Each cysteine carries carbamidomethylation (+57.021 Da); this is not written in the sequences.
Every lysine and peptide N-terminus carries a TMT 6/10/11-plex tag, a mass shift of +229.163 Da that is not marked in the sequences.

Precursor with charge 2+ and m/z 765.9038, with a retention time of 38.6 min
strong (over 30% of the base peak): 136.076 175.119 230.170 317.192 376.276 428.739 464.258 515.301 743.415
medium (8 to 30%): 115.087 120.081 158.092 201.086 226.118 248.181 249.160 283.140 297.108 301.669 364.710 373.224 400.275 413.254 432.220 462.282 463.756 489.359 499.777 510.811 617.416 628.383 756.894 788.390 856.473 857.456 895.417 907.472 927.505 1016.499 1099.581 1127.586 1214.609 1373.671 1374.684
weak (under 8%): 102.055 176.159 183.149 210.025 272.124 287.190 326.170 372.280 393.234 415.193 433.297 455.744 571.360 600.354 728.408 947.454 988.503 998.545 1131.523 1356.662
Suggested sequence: GIN(deam)LDNLEDAAR
Probability: 0.99
Modified residues: deamidation on N3
Molecular formula: C61[13C]4H108N17[15N]O24
Intensity explained: 43%
Backbone bonds with an ion: 9 of 11
From protein: Bacteriocin (DQK91_03030, A0A6P1ZMJ8)
Organism: Oceanidesulfovibrio marinus
Observed mass: 1529.793 Da
Peak annotations: 102.06 = imm E; 158.09 = y1-NH3; 175.12 = y1; 230.17 = tag ion; 287.19 = b1; 317.19 = y3; 372.28 = a2; 400.28 = b2; 415.19 = y4-NH3; 432.22 = y4; 515.30 = b3; 628.38 = b4; 743.42 = b5; 756.89 = precursor-H2O++; 788.39 = y7; 857.46 = b6; 1016.50 = y9; 1099.58 = b8; 1131.52 = y10; 1214.61 = b9

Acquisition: This one is from Oceanidesulfovibrio marinus. The sample: run type: fraction series; strain: CS1; material: cells. The digest was prepared with trypsin. Precursors were fragmented using HCD; instrument: Q Exactive Plus.